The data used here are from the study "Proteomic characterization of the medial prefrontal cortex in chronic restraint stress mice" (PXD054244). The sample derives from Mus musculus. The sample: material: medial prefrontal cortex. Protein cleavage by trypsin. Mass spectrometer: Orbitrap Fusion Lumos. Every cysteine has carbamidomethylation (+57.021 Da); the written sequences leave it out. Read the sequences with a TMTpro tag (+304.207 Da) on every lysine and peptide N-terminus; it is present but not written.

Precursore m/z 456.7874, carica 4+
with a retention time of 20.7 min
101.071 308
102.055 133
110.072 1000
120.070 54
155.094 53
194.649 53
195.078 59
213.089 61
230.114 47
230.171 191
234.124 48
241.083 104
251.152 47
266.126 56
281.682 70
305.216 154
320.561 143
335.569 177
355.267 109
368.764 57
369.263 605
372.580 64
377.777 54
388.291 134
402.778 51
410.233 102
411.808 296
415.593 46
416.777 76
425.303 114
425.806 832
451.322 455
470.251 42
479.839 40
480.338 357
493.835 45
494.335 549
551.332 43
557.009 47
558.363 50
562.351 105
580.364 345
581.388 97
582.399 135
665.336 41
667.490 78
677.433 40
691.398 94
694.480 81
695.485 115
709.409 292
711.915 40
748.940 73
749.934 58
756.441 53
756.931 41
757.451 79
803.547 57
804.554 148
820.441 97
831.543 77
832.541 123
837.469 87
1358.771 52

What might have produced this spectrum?
KLHQEEK (confidence 99%)

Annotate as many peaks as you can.
451.322 y1; 580.364 y2; 709.409 y3; 837.469 y4; 369.263 b1++; 425.806 b2++; 494.335 b3++; 558.363 b4++; 372.580 b4+++; 415.593 b5+++; 562.351 y2-H2O; 281.682 y2-H2O++; 691.398 y3-H2O; 820.441 y4-NH3; 410.233 y4-H2O++; 251.152 internal-LH; 266.126 internal-HQ; 101.071 Imm-Q; 102.055 Imm-E; 110.072 Imm-H; 305.216 cleaved tag